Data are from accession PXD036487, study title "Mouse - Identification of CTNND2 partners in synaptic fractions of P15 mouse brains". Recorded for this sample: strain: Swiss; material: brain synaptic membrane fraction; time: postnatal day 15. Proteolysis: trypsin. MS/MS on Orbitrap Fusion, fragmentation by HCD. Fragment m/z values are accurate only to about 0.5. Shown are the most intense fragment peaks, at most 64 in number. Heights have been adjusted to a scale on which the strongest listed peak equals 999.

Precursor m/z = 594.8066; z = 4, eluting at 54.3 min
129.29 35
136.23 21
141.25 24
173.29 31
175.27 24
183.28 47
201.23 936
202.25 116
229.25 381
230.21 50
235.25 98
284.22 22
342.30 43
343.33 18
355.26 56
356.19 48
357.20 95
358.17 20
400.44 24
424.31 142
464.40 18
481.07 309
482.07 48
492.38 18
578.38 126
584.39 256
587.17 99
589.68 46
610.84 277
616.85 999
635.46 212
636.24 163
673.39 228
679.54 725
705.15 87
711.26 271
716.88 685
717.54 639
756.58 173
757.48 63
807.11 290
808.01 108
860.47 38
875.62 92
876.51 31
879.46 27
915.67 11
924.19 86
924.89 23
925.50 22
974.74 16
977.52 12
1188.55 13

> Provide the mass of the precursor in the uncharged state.
The calculation (m/z − 1.00728) × 4 returns 2375.197 Da.

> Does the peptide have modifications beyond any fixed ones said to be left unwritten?
None to report.

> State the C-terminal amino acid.
R = arginine.

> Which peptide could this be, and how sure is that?
DLLSTPHTNGAPPDSGFLRPQR
Estimated probability: 0.99

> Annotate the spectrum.
  175.27 y1
  201.23 a2
  229.25 b2
  342.30 b3
  424.31 y11+++ or b8-H2O++
  481.07 y8++
  584.39 y16+++
  587.17 y10++
  635.46 y11++
  716.88 y20+++
  756.58 y14++
  807.11 y15++
  875.62 y16++
  924.19 y17++

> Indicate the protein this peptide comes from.
Myotubularin-related protein 5 (Sbf1, Q6ZPE2), residues 1302 to 1323.

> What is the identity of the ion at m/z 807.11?
At m/z 807.11: y15++, corresponding to the last 15 residues (TNGAPPDSGFLRPQR), charge 2+.

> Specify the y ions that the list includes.
y1, y8, y10, y11, y14, y15, y16, y17 and y20.

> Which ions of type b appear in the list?
b2 and b3.